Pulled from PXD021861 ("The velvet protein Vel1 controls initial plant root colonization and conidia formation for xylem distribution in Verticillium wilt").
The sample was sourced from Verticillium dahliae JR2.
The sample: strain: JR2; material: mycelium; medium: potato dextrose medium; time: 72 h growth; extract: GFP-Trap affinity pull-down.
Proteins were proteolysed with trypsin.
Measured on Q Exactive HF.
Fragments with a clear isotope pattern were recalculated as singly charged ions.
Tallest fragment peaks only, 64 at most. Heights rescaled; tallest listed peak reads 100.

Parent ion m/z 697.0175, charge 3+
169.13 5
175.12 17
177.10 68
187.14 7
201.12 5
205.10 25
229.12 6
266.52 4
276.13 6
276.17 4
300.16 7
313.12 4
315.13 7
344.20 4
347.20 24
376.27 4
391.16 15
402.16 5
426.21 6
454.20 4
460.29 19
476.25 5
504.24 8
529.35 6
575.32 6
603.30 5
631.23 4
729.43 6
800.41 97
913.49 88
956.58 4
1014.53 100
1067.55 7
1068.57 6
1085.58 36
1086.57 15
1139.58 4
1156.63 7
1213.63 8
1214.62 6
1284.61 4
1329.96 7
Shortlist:
1. GFADLVSDAGAATLN(-nh3)GWLATR 70%
Measured neutral mass: 2088.031 Da
Interpreted peaks:
| m/z | ion |
|---|---|
| 1014.53 | y_9 |
| 800.41 | y_7 |
| 913.49 | y_8 |
| 177.10 | a_2 |
| 1085.58 | y_10 |
| 205.10 | b_2 |
| 347.20 | y_3 |
| 460.29 | y_4 |
| 175.12 | y_1 |
| 391.16 | b_4 |
| 504.24 | b_5 |
| 1213.63 | y_12 |
| 315.13 | int. DAGA |
| 300.16 | int. ADL |
| 229.12 | int. DL |
| 276.13 | b_3 |
| 201.12 | int. DL-28 |
| 476.25 | a_5 |
| 276.17 | y_2 |
| 1139.58 | y_11-17 |